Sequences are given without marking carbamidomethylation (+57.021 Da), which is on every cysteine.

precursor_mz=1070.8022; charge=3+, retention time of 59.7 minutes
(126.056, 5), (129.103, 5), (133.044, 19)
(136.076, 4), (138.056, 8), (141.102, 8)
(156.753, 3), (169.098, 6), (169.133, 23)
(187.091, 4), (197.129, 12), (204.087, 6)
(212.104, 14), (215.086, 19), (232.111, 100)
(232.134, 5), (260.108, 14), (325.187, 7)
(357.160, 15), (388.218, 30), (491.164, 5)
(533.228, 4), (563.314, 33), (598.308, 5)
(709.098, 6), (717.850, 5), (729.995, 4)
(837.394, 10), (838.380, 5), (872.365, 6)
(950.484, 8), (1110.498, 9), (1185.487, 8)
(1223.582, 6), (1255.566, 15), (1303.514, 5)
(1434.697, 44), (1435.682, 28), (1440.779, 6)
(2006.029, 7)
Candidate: CVPVCFGGCHNGVCTAPNLCICNPGYVK
How sure: good
Monoisotopic mass: 3209.3796 Da; Explained intensity: 66%; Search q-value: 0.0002; Order taken from the database: C1-V2, V4-A16, P17-N18, C22-N23, P24-K28
Explained peaks: 232.111 -> a2, 1434.697 -> y12, 563.314 -> y5, 169.133 -> int(VP-CO), 133.044 -> a1, 357.160 -> b3, 260.108 -> b2, 212.104 -> int(PN), 197.129 -> int(VP), 837.394 -> y7, 1110.498 -> y9, 950.484 -> y8, 141.102 -> int(AP-CO), 325.187 -> int(PNL), 1223.582 -> y10, 169.098 -> int(AP), 129.103 -> y1-H2O, 717.850 -> y12^2, 598.308 -> int(PNLCI), 136.076 -> immonium Y

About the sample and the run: Sample from Apis mellifera. Proteins were cut into peptides with trypsin. Acquired on Q Exactive.